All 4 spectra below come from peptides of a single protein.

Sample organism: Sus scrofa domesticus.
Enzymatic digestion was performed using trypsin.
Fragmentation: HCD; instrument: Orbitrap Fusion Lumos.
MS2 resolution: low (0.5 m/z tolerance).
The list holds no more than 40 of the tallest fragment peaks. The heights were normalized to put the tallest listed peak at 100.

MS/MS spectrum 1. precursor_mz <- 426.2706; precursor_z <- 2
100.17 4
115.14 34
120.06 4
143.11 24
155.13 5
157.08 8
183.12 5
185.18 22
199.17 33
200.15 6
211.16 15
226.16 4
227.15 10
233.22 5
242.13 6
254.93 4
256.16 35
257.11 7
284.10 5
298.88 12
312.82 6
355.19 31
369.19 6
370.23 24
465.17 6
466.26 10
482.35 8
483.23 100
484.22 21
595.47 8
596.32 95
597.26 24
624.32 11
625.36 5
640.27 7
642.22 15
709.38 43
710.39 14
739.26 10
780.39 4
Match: AALLQAVR(+10.01) (99%)
Matched peaks: 483.23 -> y4 | 596.32 -> y5 | 709.38 -> y6 | 256.16 -> b3 | 115.14 -> a2 | 355.19 -> y3 | 597.26 -> y5 iso1 | 143.11 -> b2 | 185.18 -> y1 | 484.22 -> y4 iso1 | 710.39 -> y6 iso1 | 298.88 -> y5^2 | 466.26 -> y4-NH3 | 465.17 -> y4-H2O | 242.13 -> y4^2 | 369.19 -> b4 | 284.10 -> y2 | 780.39 -> y7

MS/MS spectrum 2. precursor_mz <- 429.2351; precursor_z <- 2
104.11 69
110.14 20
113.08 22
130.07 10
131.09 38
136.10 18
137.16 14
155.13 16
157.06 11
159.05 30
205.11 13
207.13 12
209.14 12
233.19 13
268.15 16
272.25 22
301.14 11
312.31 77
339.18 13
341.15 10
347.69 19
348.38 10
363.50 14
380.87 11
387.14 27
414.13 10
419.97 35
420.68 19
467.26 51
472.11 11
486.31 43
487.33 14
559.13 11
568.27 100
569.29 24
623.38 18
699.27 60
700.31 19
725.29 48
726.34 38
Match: GTMTGAALK(+8.01) (99%)
Matched peaks: 568.27 -> y6 | 104.11 -> M immonium | 699.27 -> y7 | 467.26 -> y5 | 131.09 -> a2 | 419.97 -> prec-H2O^2 | 159.05 -> b2 | 569.29 -> y6 iso1 | 700.31 -> y7 iso1 | 155.13 -> y1 | 268.15 -> y2 | 339.18 -> y3

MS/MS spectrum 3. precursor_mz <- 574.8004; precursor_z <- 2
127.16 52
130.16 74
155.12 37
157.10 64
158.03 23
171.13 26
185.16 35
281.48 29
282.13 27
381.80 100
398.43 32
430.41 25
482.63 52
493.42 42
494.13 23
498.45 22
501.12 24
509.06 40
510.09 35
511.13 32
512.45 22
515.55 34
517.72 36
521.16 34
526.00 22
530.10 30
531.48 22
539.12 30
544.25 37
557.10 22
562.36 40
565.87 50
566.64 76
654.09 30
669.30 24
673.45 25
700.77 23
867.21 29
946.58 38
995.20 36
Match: ALSDAEGGR(+10.01)PR(+10.01) (98%)
Matched peaks: 381.80 -> y7^2 | 566.64 -> prec-NH3^2 | 157.10 -> a2 | 482.63 -> y9^2 or b10^2 | 565.87 -> prec-H2O^2 | 562.36 -> y5 | 185.16 -> y1 or b2 | 867.21 -> b9 | 282.13 -> y2 | 673.45 -> y6-H2O or a8 | 430.41 -> y3-H2O or y8-H2O^2

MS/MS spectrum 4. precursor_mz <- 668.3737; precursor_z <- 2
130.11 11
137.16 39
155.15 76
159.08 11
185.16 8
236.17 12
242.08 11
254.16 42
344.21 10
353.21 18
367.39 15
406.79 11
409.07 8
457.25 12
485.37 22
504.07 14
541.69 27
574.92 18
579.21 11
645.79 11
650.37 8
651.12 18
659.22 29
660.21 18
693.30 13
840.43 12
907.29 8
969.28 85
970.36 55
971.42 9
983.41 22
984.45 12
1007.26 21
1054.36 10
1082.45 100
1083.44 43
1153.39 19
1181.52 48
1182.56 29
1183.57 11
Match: SVR(+10.01)PENFELVK(+8.01) (99%)
Matched peaks: 1082.45 -> b9 | 969.28 -> b8 | 155.15 -> y1 | 970.36 -> b8 iso1 | 1181.52 -> b10 | 1083.44 -> b9 iso1 | 254.16 -> y2 | 137.16 -> y1-H2O | 659.22 -> prec-H2O^2 | 1182.56 -> b10 iso1 | 541.69 -> b9^2 | 485.37 -> b8^2 | 983.41 -> y8 | 353.21 -> b3 | 367.39 -> y3 | 693.30 -> b6 | 840.43 -> b7 | 984.45 -> y8 iso1 | 236.17 -> y2-H2O | 579.21 -> b5 | 159.08 -> a2

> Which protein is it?
Matrilin-1 (MATN1, A0A4X1SK61).

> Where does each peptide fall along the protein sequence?
AALLQAVR (102-109), ALSDAEGGRPR (131-141), SVRPENFELVK (285-295), GTMTGAALK (351-359).

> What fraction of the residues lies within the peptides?
Sequence coverage: 39/496 residues, 8%.